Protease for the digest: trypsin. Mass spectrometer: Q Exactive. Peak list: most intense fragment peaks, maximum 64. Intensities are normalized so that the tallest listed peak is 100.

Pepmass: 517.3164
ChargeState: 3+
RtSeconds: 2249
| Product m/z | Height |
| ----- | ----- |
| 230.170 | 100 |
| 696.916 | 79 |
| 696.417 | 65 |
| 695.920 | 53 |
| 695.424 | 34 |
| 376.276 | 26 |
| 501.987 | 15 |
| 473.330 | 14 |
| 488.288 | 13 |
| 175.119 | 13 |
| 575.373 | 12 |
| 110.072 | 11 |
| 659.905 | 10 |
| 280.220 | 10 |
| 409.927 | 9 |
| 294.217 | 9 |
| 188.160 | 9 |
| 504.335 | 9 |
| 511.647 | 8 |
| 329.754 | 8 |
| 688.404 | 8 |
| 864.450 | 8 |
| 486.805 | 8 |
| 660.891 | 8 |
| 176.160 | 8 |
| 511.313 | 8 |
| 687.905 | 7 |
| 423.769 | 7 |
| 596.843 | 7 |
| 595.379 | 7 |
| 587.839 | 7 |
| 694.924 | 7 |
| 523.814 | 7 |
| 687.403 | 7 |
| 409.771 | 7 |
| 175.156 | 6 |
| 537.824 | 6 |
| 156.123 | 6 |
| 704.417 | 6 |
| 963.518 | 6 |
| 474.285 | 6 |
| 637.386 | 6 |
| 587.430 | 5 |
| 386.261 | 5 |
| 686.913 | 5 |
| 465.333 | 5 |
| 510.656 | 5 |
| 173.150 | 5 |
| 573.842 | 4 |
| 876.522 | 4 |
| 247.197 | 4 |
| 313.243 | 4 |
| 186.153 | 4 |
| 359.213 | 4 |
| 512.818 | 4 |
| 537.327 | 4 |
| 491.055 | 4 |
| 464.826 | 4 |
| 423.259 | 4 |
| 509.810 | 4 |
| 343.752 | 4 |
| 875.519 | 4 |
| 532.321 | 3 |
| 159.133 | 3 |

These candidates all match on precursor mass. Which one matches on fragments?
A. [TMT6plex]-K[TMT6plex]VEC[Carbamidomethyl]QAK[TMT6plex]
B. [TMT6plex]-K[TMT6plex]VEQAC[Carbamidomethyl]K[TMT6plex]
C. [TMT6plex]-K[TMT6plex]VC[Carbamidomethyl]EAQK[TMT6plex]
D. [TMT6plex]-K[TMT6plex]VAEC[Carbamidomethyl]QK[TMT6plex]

[TMT6plex]-K[TMT6plex]VC[Carbamidomethyl]EAQK[TMT6plex], listed as C.

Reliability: near certain
Fragment assignments: tag ion at 230.170, y1 at 376.276, b4++ at 488.288, y3 at 575.373, b1++ at 294.217, y2 at 504.335, p-NH3+++ at 511.647, y5 at 864.450, p-H2O+++ at 511.313, b3++ at 423.769, b6++ at 587.839, b5++ at 523.814, y4 at 704.417, y6 at 963.518, b1 at 587.430, b2++ at 343.752